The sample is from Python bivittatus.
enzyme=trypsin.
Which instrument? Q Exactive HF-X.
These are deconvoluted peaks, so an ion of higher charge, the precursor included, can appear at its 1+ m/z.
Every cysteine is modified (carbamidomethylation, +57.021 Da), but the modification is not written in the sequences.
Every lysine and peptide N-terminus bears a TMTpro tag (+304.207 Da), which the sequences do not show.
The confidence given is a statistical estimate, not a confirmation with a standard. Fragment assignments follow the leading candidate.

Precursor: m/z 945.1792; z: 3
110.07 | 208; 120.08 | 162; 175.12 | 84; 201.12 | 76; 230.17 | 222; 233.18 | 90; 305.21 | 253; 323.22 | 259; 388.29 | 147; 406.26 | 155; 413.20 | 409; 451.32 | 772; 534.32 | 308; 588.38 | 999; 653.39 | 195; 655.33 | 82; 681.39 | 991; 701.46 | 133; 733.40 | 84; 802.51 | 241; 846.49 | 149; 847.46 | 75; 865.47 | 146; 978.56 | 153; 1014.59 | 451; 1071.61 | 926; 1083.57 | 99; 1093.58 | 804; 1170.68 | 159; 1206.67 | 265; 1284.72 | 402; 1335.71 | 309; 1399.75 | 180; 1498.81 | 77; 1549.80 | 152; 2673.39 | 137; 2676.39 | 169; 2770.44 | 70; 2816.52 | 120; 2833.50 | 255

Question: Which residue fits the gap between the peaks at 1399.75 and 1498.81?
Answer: Difference 99.06, in line with valine (V) (residue mass 99.07).

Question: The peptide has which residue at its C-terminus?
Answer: Lysine (K)

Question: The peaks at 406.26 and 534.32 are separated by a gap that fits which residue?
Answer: The peaks are 128.06 apart, matching glutamine (Q) with residue mass 128.06.

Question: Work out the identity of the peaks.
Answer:
imm(H) 110.07
imm(F) 120.08
int(SL) 201.12
cleaved tag 305.21
b1 406.26
int(PSLD) 413.20
y1 451.32
b2 534.32
y2 588.38
a3 653.39
int(PSLDIE) 655.33
b3 681.39
y3 701.46
y4 802.51
b5-H2O 847.46
b5 865.47
b6 978.56
y6 1014.59
y7 1071.61
b7 1093.58
y8 1170.68
b8 1206.67
y10 1284.72
b9 1335.71
y11 1399.75
y12 1498.81
b11 1549.80
precursor 2833.50

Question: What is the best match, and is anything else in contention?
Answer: TQFPSLDIEVDGGVGPDTIHK
Confidence: 99%

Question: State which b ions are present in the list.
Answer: b1, b2, b3, b5, b6, b7, b8, b9 and b11.

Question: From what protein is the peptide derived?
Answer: Ribulose-phosphate 3-epimerase (RPE, A0A9F3QV47), residues 165 to 185.

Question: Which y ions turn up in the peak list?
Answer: y1, y2, y3, y4, y6, y7, y8, y10, y11 and y12.